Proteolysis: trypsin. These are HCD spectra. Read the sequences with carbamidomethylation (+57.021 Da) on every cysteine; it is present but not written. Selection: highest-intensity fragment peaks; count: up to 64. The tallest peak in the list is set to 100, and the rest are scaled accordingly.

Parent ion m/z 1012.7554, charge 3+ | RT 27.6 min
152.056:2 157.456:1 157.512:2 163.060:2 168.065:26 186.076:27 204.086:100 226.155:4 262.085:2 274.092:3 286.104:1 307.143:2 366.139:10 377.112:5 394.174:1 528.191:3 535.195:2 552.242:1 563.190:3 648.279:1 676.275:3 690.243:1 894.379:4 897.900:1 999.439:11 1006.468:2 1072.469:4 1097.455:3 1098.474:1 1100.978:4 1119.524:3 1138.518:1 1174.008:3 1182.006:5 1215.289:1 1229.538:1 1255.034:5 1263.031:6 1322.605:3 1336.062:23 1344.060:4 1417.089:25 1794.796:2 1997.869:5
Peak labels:
| m/z | ion |
|---|---|
| 168.065 | ox HexNAc-2H2O |
| 186.076 | ox HexNAc-H2O |
| 204.086 | ox HexNAc |
| 226.155 | PK internal |
| 262.085 | b2 |
| 307.143 | y2 |
| 366.139 | ox HexHexNAc |
| 377.112 | b3 |
| 394.174 | y3 |
| 528.191 | ox Hex2HexNAc |
| 535.195 | a4 |
| 552.242 | y5 |
| 563.190 | b4 |
| 648.279 | a5 |
| 676.275 | b5 |
| 894.379 | y8 |
| 897.900 | Y0^2 |
| 999.439 | Y1^2 |
| 1072.469 | Y1+Fuc^2 |
| 1100.978 | Y2^2 |
| 1119.524 | y10 |
| 1174.008 | Y2+Fuc^2 |
| 1182.006 | Y3^2 |
| 1263.031 | Y4^2 |
| 1344.060 | Y5^2 |
| 1794.796 | Y0 |
| 1997.869 | Y1 |
Rank 1: TCDWLPKPN(+1241.45)MSASCK (90%)
Elemental formula: C123H198N24O58S3
Calculated mass: 3035.2444 Da
Precursor mass error: -0.0 ppm
Intensity explained: 76%
Backbone bonds with an ion: 8 of 14
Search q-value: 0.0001
Observed mass: 3035.244 Da
Order not shown by the fragments: T1-C2, P6-K7, P8-M10, S11-A12, C14-K15